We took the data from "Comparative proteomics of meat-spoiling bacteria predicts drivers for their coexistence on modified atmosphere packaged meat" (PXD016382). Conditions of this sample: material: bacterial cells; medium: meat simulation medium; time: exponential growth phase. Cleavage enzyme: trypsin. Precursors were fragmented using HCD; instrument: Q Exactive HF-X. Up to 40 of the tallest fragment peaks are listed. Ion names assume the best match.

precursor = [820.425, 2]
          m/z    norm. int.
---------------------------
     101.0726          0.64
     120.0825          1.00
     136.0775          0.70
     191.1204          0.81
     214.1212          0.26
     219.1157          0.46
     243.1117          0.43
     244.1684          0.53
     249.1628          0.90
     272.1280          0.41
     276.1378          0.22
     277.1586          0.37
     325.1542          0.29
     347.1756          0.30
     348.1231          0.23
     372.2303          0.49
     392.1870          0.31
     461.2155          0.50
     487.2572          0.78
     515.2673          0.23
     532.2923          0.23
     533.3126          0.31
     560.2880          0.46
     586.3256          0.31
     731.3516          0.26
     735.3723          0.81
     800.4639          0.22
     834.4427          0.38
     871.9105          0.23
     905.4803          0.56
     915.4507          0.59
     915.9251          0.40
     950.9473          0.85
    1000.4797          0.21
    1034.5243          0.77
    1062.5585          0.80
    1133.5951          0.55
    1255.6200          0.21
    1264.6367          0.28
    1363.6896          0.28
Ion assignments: 120.0825 -> F immonium, 249.1628 -> a2, 1062.5585 -> y10, 487.2572 -> y5, 136.0775 -> Y immonium, 244.1684 -> y2, 372.2303 -> y4, 272.1280 -> internal VN[Deamidated]G, 277.1586 -> b2, 586.3256 -> y6, 392.1870 -> b3, 1363.6896 -> y13, 800.4639 -> y8
Best candidate: IYDSVFDTLVN[Deamidated]GAPK
Probability: 99%
Alternative assignments: nothing close
PTMs: deamidation on N11; Chemical formula: C75H114N16O25; Calculated monoisotopic mass: 1638.8141 Da; Matched intensity: 38%; Bonds covered: 8 of 14; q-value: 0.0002